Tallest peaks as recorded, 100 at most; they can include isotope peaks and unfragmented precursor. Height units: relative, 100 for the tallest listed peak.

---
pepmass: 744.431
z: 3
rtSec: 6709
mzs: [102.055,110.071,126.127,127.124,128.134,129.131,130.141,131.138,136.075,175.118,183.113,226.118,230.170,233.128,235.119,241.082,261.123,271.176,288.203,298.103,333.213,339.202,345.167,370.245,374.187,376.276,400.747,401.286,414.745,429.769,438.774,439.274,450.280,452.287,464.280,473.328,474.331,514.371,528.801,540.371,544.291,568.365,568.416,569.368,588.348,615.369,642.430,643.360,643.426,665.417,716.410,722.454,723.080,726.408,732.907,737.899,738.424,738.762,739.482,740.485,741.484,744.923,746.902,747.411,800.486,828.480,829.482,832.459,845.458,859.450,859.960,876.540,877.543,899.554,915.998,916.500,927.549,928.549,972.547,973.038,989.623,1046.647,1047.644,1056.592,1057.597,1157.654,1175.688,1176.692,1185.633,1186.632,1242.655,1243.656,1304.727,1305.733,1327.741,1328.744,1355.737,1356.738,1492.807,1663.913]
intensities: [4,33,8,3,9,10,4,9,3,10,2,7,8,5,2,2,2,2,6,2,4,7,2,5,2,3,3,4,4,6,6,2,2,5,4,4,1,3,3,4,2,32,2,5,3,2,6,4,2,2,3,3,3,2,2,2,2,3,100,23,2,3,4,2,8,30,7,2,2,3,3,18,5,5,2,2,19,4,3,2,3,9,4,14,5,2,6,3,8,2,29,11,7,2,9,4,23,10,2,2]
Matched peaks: none made
Peptide: unknown

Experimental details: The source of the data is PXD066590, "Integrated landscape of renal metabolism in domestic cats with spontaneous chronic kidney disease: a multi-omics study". Source species: Felis catus. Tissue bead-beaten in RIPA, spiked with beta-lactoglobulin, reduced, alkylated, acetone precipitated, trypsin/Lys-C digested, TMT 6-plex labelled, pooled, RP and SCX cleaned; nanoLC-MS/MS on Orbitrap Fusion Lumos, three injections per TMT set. Experimental condition: material: kidney medulla. The protein sample was treated with trypsin for digestion. Mass spectrometer: Orbitrap Fusion Lumos.